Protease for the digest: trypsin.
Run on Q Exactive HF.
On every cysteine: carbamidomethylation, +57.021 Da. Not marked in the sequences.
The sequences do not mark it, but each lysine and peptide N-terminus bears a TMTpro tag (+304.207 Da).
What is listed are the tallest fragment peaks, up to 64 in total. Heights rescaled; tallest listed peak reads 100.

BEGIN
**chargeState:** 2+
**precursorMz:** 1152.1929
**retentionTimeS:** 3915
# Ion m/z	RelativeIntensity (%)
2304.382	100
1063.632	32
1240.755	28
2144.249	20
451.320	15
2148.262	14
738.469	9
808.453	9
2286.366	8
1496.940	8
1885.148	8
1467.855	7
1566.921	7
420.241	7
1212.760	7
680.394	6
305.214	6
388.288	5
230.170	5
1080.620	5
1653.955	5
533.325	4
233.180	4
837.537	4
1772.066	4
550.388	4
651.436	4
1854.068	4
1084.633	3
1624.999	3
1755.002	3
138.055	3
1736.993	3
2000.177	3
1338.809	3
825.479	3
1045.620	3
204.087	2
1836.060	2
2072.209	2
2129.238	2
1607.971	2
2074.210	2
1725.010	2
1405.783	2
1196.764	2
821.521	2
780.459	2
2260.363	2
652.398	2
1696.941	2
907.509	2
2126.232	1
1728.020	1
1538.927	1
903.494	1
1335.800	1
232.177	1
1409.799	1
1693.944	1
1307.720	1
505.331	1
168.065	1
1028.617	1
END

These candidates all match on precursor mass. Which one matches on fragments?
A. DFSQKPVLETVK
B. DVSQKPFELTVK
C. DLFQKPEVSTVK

C (DLFQKPEVSTVK). Matched b and y fragment ions: 4 for A, 4 for B and 11 for C.

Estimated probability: 0.99
Peak identities:
cleaved tag: 305.214
b1: 420.241
y1: 451.320
a2: 505.331
b2: 533.325
y2: 550.388
y3: 651.436
a3: 652.398
b3: 680.394
y4: 738.469
a4: 780.459
b4: 808.453
int. LFQK: 821.521
y5: 837.537
y7-H2O: 1045.620
y7: 1063.632
a5: 1212.760
b5: 1240.755